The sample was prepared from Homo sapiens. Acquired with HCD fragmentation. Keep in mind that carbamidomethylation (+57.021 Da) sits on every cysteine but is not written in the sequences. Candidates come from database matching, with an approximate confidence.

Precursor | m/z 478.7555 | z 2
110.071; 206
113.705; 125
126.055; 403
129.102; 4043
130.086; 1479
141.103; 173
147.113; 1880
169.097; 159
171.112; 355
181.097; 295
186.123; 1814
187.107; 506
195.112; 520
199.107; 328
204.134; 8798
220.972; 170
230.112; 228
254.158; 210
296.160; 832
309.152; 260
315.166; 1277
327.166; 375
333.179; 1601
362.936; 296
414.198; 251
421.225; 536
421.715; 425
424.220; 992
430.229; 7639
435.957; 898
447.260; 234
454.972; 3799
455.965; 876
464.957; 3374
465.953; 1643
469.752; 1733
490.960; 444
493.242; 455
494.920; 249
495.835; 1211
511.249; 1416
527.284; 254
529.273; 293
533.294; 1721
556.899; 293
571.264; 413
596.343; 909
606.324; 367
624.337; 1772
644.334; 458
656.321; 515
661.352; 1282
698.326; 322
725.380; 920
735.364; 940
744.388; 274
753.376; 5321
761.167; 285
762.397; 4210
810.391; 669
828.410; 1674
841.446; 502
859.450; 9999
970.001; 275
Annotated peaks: 859.450 = y8 | 204.134 = y2 | 430.229 = y8++ | 753.376 = b7 | 762.397 = y7 | 129.102 = y1-H2O | 147.113 = y1 | 186.123 = y2-H2O | 624.337 = b6 | 469.752 = precursor-H2O++ | 533.294 = y5 | 333.179 = y3 | 130.086 = y1-NH3 | 511.249 = b5 | 661.352 = y6 | 315.166 = y3-H2O | 424.220 = b4 | 735.364 = b7-H2O | 725.380 = a7 | 596.343 = a6 | 296.160 = b3 | 810.391 = b8 | 421.225 = y8-H2O++ | 195.112 = b2 | 656.321 = int PTQSLE | 187.107 = y2-NH3 | 841.446 = y8-H2O | 493.242 = b5-H2O | 421.715 = y8-NH3++ | 327.166 = int PTQ | 606.324 = b6-H2O | 171.112 = int PT-CO | 199.107 = int PT | 181.097 = int PT-H2O | 744.388 = y7-H2O | 309.152 = int PTQ-H2O | 527.284 = int PTQSL | 414.198 = int PTQS | 230.112 = int TQ
Matches:
1. PPTQSLEGK	0.99
Formula: C41H69N11O15
Precursor mass error: -1.1 ppm
Share of listed intensity explained: 79%
Observed mass: 955.496 Da